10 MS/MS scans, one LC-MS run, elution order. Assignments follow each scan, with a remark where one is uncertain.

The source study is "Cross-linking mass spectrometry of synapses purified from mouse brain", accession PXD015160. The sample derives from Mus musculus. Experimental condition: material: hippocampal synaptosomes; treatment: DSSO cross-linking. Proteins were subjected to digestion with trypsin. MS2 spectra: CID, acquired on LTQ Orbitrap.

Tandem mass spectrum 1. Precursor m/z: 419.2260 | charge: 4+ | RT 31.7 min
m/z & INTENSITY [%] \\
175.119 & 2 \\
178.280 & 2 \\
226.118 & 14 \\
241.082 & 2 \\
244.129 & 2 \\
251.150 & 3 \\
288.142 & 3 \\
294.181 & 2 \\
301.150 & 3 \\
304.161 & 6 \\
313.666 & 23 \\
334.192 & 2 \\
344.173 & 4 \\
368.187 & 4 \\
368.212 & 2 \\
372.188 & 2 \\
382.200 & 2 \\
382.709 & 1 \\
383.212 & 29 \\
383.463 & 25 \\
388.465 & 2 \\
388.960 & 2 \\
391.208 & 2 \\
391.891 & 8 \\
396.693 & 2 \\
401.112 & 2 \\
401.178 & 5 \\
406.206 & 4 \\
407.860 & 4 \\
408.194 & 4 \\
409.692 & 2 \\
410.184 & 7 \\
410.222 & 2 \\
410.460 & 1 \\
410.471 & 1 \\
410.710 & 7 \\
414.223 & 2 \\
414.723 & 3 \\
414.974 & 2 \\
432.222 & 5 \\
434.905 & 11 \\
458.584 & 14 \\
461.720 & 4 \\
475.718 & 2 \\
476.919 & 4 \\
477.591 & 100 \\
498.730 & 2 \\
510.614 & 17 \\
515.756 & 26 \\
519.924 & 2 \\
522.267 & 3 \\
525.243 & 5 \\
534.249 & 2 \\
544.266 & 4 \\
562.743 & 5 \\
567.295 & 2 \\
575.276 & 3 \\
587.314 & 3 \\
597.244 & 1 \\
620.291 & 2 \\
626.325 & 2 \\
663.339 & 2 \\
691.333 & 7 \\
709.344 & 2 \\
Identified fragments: 175.12 y(1), 368.21 y(10)^3, 391.89 y(11)^3, 434.91 y(12)^3, 458.58 y(13)^3, 477.59 y(14)^3, 510.61 y(15)^3, 383.21 y(15)^4, 244.13 b(3), 301.15 b(4), 372.19 b(5), 226.12 b(3)-H2O, 414.72 precursor-H2O^4, 383.46 y(15)^4 iso1, 414.97 precursor-H2O^4 iso1
Top candidate: GSVGAEAP(+15.99)GRPPGPRPR
Chance of being right: 0.15
Other possibilities: GSVGAEAPGRPP(+15.99)GPRPR, probability 0.15
Localization is not certain.

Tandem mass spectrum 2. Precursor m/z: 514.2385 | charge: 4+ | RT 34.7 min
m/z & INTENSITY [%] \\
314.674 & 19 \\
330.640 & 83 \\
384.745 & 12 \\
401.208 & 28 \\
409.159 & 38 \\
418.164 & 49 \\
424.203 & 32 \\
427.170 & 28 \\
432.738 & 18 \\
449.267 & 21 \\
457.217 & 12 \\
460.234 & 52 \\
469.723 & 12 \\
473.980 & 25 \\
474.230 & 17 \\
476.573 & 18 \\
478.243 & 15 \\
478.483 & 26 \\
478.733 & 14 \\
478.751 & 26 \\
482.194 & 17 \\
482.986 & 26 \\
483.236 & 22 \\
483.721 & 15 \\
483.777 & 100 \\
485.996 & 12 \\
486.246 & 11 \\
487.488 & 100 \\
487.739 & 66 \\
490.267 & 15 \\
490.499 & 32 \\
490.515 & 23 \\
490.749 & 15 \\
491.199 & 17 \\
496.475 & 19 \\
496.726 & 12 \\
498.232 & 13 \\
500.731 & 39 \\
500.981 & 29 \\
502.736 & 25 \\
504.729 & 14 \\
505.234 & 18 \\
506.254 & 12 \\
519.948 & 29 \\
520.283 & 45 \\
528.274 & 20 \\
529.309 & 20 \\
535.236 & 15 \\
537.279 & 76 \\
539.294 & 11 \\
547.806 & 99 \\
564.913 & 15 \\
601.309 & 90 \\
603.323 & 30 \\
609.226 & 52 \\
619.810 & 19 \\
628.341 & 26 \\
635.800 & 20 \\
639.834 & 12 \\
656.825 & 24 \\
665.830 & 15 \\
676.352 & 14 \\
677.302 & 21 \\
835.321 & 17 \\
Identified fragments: 537.28 y(8)^2, 601.31 y(9)^2, 401.21 y(9)^3, 665.83 y(10)^2, 476.57 y(11)^3, 427.17 b(8)^2, 491.20 b(9)^2, 528.27 y(8)-H2O^2, 656.83 y(10)-H2O^2, 609.23 b(6)-H2O, 835.32 b(8)-H2O, 418.16 b(8)-H2O^2, 482.19 b(9)-H2O^2
Top candidate: ETHSDGPEQC(+57.02)ELVQRP(+15.99)R
Chance of being right: 0.30

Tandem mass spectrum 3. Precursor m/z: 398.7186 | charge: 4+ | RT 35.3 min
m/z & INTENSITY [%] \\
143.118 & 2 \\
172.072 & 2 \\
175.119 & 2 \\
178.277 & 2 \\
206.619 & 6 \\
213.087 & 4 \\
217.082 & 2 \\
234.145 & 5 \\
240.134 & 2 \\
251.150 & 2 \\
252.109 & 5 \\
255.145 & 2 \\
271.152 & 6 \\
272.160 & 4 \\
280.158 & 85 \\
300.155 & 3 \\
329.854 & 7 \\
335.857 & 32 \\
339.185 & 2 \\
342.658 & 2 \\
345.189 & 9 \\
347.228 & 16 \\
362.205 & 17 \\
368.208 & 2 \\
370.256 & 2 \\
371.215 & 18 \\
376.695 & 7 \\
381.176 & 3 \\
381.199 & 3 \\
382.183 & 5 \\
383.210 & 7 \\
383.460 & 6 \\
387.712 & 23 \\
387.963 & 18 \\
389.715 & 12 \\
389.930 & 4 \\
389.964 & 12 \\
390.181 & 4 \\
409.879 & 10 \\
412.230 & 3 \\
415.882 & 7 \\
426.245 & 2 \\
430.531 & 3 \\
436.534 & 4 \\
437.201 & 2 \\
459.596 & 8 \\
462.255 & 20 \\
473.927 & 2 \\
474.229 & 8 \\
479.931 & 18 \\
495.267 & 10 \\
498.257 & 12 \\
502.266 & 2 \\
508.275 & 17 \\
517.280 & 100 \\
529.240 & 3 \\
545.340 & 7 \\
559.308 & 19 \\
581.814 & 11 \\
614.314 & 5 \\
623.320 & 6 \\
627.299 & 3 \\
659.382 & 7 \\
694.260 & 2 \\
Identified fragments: 234.15 y(2), 347.23 y(3), 462.26 y(4), 559.31 y(5), 280.16 y(5)^2, 479.93 y(13)^3, 412.23 b(4), 206.62 b(4)^2, 255.15 b(5)^2, 517.28 b(10)^2, 345.19 b(10)^3, 623.32 b(12)^2, 415.88 b(12)^3, 271.15 y(5)-H2O^2, 581.81 y(11)-H2O^2, 508.28 b(10)-H2O^2, 614.31 b(12)-H2O^2, 213.09 internal-PD
Top candidate: GPTRPPRP(+15.99)GTPDLSK
Chance of being right: 0.55
Other possibilities: GPTRPP(+15.99)RPGTPDLSK, probability 0.10; GPTRP(+15.99)PRPGTPDLSK, probability 0.05
Localization is not certain.

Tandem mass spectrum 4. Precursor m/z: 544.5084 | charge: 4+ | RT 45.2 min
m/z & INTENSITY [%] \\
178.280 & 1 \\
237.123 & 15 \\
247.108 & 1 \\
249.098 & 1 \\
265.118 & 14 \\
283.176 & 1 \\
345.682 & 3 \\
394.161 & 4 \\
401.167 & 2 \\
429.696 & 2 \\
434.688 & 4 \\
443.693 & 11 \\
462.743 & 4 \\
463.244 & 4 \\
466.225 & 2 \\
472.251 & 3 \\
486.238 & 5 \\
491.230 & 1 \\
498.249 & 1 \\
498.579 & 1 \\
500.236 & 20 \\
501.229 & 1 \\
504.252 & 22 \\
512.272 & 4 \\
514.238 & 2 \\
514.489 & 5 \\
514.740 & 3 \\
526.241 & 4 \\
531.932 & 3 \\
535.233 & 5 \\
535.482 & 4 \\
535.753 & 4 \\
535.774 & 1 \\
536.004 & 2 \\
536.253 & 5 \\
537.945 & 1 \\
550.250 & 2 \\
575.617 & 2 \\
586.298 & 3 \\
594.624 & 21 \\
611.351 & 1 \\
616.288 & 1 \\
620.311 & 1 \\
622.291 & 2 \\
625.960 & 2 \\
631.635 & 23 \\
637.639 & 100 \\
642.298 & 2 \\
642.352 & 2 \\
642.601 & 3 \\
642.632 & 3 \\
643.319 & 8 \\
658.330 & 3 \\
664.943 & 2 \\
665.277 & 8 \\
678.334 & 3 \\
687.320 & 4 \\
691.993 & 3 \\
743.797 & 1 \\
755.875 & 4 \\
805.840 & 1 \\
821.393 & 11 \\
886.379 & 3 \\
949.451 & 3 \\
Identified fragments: no ion series assigned
Top candidate: no reliable match

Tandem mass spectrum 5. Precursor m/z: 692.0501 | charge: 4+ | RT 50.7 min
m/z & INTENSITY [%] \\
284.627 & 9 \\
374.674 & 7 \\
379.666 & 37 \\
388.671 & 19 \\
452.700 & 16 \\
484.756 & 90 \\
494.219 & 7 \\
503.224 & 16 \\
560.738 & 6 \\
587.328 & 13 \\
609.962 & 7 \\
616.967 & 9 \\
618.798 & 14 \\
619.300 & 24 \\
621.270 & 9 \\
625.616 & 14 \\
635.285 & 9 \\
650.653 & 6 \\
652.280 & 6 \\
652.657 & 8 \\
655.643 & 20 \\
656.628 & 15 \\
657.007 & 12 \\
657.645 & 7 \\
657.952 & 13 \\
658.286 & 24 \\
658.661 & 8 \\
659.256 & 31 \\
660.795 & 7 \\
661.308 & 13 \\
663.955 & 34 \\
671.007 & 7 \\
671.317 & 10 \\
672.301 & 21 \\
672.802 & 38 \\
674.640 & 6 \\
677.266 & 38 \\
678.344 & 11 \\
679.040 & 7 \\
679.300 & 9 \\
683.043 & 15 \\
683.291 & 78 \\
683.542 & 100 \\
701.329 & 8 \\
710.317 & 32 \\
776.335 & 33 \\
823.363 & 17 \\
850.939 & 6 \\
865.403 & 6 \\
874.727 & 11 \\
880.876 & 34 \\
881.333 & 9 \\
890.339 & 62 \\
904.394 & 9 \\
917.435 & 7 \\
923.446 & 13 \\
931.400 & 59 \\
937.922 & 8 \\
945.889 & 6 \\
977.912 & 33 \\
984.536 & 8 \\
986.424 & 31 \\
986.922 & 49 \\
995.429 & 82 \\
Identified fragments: 701.33 y(11)^2, 823.36 y(13)^2, 880.88 y(14)^2, 931.40 y(15)^2, 621.27 y(15)^3, 995.43 y(16)^2, 663.96 y(16)^3, 677.27 b(6), 776.34 b(7), 388.67 b(7)^2, 904.39 b(8), 452.70 b(8)^2, 503.22 b(9)^2, 560.74 b(10)^2, 890.34 b(16)^2, 484.76 y(7)-H2O^2, 986.42 y(16)-H2O^2, 986.92 y(16)-NH3^2, 659.26 b(6)-H2O, 379.67 b(7)-H2O^2, 494.22 b(9)-H2O^2, 881.33 b(16)-H2O^2
Top candidate: RSADC(+57.02)SVQTDDEDNADW(+15.99)EQPVRR
Chance of being right: 0.25
Other possibilities: RSADC(+57.02)SVQTDDEDNADWEQP(+15.99)VRR, probability 0.10
Localization is not certain.

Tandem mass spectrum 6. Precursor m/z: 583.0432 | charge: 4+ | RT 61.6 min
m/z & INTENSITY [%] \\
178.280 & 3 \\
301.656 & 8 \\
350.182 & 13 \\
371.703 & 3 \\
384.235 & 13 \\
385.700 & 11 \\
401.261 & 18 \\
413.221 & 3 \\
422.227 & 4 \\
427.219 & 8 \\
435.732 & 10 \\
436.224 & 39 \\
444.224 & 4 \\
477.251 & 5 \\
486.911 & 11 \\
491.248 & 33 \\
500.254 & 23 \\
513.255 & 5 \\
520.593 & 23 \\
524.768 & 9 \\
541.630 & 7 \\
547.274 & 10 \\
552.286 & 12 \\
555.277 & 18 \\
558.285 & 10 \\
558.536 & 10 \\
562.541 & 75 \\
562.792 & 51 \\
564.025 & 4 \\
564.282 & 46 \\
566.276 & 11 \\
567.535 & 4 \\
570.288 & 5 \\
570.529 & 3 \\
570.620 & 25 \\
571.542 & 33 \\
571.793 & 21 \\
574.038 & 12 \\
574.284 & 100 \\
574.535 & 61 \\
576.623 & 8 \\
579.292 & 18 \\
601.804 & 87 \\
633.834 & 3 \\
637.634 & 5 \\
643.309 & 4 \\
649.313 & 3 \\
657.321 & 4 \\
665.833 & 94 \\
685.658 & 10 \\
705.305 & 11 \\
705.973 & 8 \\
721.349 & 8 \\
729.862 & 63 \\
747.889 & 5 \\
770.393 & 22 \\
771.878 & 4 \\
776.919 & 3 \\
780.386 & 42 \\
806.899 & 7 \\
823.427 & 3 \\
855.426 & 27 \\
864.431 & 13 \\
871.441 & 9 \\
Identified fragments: 601.80 y(10)^2, 665.83 y(11)^2, 444.22 y(11)^3, 729.86 y(12)^2, 486.91 y(12)^3, 780.39 y(13)^2, 520.59 y(13)^3, 864.43 y(15)^2, 576.62 y(15)^3, 649.31 y(16)^3, 384.24 b(3), 301.66 b(4)^2, 350.18 b(5)^2, 770.39 b(6), 385.70 b(6)^2, 871.44 b(7), 436.22 b(7)^2, 500.25 b(8)^2, 564.28 b(9)^2, 633.83 y(11)-CH4SO^2, 657.32 y(11)-NH3^2, 721.35 y(12)-NH3^2, 771.88 y(13)-NH3^2, 806.90 y(14)-H2O^2, 855.43 y(15)-H2O^2, 427.22 b(7)-H2O^2, 491.25 b(8)-H2O^2, 555.28 b(9)-H2O^2
Top candidate: RVQW(+31.99)PATQQGM(+15.99)LVERPC(+57.02)PK
Chance of being right: 0.40

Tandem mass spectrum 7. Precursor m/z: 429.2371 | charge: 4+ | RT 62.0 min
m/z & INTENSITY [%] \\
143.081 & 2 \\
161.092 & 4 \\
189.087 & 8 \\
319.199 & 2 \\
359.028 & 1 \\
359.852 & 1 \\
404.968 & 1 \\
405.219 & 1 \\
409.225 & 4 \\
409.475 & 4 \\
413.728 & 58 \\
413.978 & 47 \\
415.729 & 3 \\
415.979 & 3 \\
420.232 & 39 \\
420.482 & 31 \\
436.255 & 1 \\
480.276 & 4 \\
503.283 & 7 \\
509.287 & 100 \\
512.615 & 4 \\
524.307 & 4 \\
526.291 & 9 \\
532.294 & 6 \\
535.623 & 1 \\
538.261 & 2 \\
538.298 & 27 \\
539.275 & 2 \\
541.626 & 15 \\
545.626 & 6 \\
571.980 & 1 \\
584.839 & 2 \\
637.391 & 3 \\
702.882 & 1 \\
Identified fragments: 524.31 y(4), 637.39 y(5), 319.20 y(5)^2, 436.26 y(7)^2, 584.84 y(10)^2, 480.28 y(12)^3, 509.29 y(13)^3, 538.30 y(14)^3, 189.09 b(2), 539.28 b(10)^2, 359.85 b(10)^3, 702.88 b(13)^2, 161.09 a(2), 571.98 precursor^3
Top candidate: TSSNRPLSPHLTIYK
Chance of being right: 0.99
Molecular formula: C76H124N22O23
Theoretical neutral mass: 1712.9210 Da
Share of listed intensity explained: 40%

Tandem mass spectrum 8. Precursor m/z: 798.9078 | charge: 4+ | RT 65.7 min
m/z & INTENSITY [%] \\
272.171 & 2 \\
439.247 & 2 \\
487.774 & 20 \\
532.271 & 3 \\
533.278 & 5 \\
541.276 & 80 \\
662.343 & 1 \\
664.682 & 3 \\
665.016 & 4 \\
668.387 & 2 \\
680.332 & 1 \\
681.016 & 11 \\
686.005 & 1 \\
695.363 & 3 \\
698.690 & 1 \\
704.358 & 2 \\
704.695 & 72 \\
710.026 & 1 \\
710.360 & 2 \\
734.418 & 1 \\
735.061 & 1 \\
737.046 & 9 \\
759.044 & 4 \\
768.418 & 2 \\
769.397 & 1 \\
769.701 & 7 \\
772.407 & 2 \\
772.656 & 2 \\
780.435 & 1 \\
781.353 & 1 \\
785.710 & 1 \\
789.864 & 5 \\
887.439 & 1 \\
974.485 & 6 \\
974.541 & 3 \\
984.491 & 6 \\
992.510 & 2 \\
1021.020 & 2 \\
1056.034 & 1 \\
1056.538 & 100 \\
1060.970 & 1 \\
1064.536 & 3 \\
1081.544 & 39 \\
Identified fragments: 272.17 y(2), 887.44 y(8), 984.49 y(9), 1081.54 y(10), 541.28 y(10)^2, 992.51 b(21)^2, 1021.02 b(22)^2, 681.02 b(22)^3, 1056.54 b(23)^2, 704.70 b(23)^3, 737.05 b(24)^3, 769.40 b(25)^3, 974.49 b(31)^3, 532.27 y(10)-H2O^2
Top candidate: GPSSSATLPRPPHHAPPGPAAGAPPP(+15.99)GC(+57.02)ATLPR
Chance of being right: 0.35

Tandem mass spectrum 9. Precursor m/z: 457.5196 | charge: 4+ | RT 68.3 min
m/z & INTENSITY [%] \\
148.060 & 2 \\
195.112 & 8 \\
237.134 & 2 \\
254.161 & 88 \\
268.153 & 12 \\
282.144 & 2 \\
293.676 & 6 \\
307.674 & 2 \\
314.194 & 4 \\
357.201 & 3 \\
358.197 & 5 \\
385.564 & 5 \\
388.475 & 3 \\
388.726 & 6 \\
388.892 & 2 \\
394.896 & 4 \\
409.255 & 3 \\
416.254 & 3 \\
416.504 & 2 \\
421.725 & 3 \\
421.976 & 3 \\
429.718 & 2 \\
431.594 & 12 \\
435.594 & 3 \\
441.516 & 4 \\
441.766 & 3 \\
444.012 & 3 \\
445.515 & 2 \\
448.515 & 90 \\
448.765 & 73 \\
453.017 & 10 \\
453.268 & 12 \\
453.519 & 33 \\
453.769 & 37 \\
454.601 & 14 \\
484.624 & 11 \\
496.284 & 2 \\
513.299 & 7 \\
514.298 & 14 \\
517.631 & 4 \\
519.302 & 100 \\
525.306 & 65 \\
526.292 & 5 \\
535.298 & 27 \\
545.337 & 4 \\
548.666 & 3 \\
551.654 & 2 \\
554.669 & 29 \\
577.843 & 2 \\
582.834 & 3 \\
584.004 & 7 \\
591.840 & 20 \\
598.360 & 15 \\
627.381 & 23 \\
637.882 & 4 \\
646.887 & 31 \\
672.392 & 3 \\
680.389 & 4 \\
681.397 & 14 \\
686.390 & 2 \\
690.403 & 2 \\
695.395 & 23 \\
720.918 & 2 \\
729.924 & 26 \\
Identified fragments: 148.06 y(1), 358.20 y(3), 514.30 y(4), 627.38 y(5), 314.19 y(5)^2, 598.36 y(10)^2, 646.89 y(11)^2, 431.59 y(11)^3, 690.40 y(12)^2, 525.31 y(14)^3, 254.16 b(2), 535.30 b(5), 268.15 b(5)^2, 496.28 y(4)-H2O, 637.88 y(11)-H2O^2, 681.40 y(12)-H2O^2, 729.92 y(13)-H2O^2, 237.13 b(2)-NH3, 307.67 b(6)-H2O^2, 591.84 b(11)-H2O^2, 453.02 precursor-H2O^4, 453.27 precursor-NH3^4, 195.11 internal-PP, 282.14 internal-PPS
Top candidate: RPPPSPTRPTIIRPLE
Chance of being right: 0.99
Molecular formula: C82H139N25O22
Theoretical neutral mass: 1826.0527 Da
Share of listed intensity explained: 44%

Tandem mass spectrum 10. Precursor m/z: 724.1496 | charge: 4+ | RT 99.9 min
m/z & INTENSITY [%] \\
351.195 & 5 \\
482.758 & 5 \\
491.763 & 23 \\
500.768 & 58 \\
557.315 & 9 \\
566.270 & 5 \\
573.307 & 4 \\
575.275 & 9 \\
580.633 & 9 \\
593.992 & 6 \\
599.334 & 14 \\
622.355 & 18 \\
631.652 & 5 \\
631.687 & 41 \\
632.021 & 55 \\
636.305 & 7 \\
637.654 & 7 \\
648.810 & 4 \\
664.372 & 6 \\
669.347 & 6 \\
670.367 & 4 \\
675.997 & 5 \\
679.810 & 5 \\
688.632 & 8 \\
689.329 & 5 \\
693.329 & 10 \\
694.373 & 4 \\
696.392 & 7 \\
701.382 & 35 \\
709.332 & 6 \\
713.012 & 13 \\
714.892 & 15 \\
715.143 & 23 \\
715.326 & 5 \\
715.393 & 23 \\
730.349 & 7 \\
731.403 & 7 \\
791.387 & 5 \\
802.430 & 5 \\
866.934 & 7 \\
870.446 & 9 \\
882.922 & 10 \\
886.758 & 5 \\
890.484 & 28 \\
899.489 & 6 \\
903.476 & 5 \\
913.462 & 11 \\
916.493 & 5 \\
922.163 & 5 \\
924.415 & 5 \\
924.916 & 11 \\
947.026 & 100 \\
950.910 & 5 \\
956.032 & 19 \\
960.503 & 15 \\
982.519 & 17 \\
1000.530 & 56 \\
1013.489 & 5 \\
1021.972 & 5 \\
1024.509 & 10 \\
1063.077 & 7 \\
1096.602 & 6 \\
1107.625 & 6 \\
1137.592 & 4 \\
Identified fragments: no ion series assigned
Top candidate: unassigned